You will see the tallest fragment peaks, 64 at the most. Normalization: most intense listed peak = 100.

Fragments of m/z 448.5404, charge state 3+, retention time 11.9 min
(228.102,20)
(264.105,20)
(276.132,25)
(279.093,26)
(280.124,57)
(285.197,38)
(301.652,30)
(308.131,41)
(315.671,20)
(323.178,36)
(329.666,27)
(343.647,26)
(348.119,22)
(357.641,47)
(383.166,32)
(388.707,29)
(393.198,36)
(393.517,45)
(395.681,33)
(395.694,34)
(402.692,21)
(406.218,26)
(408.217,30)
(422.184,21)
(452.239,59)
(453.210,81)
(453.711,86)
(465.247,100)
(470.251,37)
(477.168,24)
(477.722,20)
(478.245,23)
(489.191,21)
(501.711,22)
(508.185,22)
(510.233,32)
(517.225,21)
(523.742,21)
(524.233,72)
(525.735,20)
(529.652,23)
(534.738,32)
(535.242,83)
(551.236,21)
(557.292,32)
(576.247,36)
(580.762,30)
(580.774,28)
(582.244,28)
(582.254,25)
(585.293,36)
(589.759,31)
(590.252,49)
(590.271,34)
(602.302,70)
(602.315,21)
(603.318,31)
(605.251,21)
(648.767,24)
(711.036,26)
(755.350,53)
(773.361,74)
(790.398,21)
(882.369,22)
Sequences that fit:
* FQYDSTHGKFN (confidence 99%)
PTMs: none; Molecular formula: C61H82N16O19; Monoisotopic mass: 1342.5942 Da; Precursor mass error: +3.8 ppm; Intensity explained: 40%; Bonds covered: 7 of 10; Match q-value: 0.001; Measured neutral mass: 1342.599 Da
What each peak is:
- b2, 276.13
- y2, 280.12
- y5²⁺, 301.65
- int. STHG, 383.17
- y7²⁺, 395.69
- y3, 408.22
- y8²⁺, 453.21
- y8²⁺ isotope, 453.71
- y4, 465.25
- int. HGKF, 470.25
- b9-H2O²⁺, 523.74
- b9-NH3²⁺, 524.23
- y9-H2O²⁺, 525.74
- y9²⁺, 534.74
- y10-H2O²⁺, 589.76
- y10-NH3²⁺, 590.25
- y5, 602.30
- y7-NH3, 773.36
- y7, 790.40

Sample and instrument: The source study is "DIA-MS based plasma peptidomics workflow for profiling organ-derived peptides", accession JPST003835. Derived from Mus musculus. Experimental condition: material: muscle; extract: endogenous peptide extract. Digestion: none; peptides measured without protease treatment. Instrument | timsTOF HT.